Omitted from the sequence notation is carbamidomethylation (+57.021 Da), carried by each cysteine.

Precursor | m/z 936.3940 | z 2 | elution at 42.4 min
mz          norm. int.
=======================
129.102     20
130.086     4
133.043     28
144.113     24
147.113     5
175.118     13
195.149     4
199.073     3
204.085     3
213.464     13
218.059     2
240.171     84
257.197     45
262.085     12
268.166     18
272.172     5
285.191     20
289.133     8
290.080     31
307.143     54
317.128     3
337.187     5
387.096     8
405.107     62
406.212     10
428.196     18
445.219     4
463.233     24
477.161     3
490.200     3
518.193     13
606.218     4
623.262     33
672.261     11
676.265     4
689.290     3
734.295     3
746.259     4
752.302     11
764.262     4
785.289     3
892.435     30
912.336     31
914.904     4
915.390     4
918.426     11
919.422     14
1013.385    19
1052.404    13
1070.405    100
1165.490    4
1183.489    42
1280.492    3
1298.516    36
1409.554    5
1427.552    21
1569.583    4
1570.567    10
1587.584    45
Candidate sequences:
1) K(carb)ICEDLGTCECGVCK (confidence 90%)
Calculated mass: 1870.7682 Da | Protein match: Integrin beta (DPMN_058426, A0A9D4HFH2) | Location: 530-544 | Organism: Dreissena polymorpha | Order taken from the database: K1-I2
Peak assignments: {"y9": 1070.405, "CED internal": 405.107, "y2": 307.143, "a2": 257.197, "y13": 1587.584, "y10": 1183.489, "y11": 1298.516, "y5": 623.262, "y7": 912.336, "CE internal": 290.080, "immonium C(cam)": 133.043, "a1": 144.113, "y4": 463.233, "y12": 1427.552, "y1-H2O": 129.102, "b2": 285.191, "y8": 1013.385, "b3-NH3": 428.196, "b2-NH3": 268.166, "ICED internal": 518.193, "y9-H2O": 1052.404, "TC internal": 262.085, "b5-NH3": 672.261, "y6": 752.302, "y3": 406.212, "y13-NH3": 1570.567, "y2-H2O": 289.133, "CED-H2O internal": 387.096, "b11": 1409.554, "y1": 147.113, "b3": 445.219, "y13-H2O": 1569.583, "y1-NH3": 130.086, "y6-H2O": 734.295, "CGV internal": 317.128, "y11-H2O": 1280.492, "b5": 689.290, "y13-H2O++": 785.289, "CGVC internal": 477.161, "CG internal": 218.059}

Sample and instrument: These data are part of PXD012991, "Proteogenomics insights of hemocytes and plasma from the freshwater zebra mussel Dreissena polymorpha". The sample was taken from Dreissena polymorpha. Proteogenomic study of zebra mussel hemolymph combining RNA-seq-derived protein databases with shotgun proteomics to discover immune proteins in hemocytes and plasma. Four hemolymph-derived protein samples were analysed. Protease: trypsin. Analysis was carried out on Q Exactive.